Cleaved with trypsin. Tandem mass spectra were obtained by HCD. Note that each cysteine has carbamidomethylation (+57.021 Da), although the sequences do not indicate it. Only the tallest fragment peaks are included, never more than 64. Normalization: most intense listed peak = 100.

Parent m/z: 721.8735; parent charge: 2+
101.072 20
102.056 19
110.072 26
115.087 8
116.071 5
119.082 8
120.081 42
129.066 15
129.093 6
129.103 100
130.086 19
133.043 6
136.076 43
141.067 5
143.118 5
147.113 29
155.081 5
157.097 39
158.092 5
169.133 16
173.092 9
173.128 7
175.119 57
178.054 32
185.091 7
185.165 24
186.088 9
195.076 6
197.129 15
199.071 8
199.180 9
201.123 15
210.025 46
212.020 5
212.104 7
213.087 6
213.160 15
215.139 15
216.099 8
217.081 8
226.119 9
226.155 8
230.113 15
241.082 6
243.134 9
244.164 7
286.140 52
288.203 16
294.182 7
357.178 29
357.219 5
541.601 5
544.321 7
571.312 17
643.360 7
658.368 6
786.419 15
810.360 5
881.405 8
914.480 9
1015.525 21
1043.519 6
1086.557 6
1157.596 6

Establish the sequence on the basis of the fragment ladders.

Precursor m/z 721.8735 at 2+ works out to 1441.732 Da neutral mass.

y-ion series, C-terminus onward, starting at 19.018 (water plus a proton):
y1 175.119: +156.101 = R
y2 288.203: +113.084 = L/I
y4 544.321: +256.118 = a mass that would fit Q + Q
y5 658.368: +114.047 = N
y6 786.419: +128.051 = Q
y7 914.480: +128.061 = Q
y8 1015.525: +101.045 = T
y9 1086.557: +71.032 = A
y10 1157.596: +71.039 = A
Whole peptide (MH+) minus the last y ion: 285.14 = perhaps E + R, or V + W (order unknown)

b ladder (N-terminus first), start = proton (1.007):
b 157.097: +156.090 = perhaps R, or G + V (order unknown)
b 286.140: +129.043 = E
b 357.178: +71.038 = A

Reading, N- to C-terminus: [156.090]EAATQQN[256.118]LR (unresolved stretches are given as masses). Any L could be I.

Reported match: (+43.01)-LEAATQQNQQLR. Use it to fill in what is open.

- (+43.01)-L: calculated 156.090, observed 156.090
- QQ: calculated 256.117, observed 256.118
The peptide's calculated mass is 1441.727 Da.

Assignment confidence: 99%
Fragment assignments: 129.103 a1; 175.119 y1; 286.140 b2; 157.097 b1; 357.178 b3; 1015.525 y8; 101.072 immonium Q; 102.056 immonium E; 288.203 y2; 786.419 y6; 914.480 y7; 881.405 b8-H2O; 544.321 y4; 1157.596 y10; 1086.557 y9; 658.368 y5; 158.092 y1-NH3